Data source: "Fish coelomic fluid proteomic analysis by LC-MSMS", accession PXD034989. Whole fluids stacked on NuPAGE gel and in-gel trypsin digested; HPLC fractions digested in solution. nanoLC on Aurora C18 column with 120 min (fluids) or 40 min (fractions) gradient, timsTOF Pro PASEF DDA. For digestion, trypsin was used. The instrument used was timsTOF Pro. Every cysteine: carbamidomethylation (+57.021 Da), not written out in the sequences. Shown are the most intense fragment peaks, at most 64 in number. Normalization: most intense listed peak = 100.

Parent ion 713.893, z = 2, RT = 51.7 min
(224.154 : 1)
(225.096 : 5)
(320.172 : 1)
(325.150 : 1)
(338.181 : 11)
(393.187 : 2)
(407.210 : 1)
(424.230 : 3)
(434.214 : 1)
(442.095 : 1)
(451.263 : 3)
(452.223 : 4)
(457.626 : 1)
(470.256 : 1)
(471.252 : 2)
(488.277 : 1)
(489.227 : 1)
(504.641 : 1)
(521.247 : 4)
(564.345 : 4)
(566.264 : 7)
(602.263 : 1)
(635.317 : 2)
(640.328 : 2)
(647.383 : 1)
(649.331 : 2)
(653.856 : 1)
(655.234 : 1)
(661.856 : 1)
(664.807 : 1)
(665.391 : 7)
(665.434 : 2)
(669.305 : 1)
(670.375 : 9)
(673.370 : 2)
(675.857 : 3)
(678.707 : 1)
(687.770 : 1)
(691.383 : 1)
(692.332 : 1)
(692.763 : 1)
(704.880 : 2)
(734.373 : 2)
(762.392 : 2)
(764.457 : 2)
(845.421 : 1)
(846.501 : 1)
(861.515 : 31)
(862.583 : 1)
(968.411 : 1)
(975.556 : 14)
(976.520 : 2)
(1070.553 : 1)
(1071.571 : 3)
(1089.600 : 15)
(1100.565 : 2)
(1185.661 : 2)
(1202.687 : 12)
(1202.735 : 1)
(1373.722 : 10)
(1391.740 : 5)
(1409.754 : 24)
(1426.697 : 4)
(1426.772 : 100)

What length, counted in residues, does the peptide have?
Residues: 12.

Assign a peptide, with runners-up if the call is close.
SHLNNPVTLYLR - near certain, 99%

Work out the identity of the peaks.
- precursor, 1426.77
- y7, 861.52
- y9, 1089.60
- y8, 975.56
- y10, 1202.69
- b3, 338.18
- y11++, 670.38
- y5, 665.39
- b5, 566.26
- b2, 225.10
- y4, 564.35
- b4, 452.22
- y3, 451.26
- a4, 424.23
- y6, 764.46
- y10-NH3, 1185.66
- b7, 762.39
- b9, 976.52
- precursor-H2O++, 704.88
- b4-H2O, 434.21
- b3-H2O, 320.17
- b8-H2O, 845.42
- y5-H2O, 647.38
- y11-NH3++, 661.86
- y8++, 488.28

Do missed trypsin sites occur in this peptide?
Zero.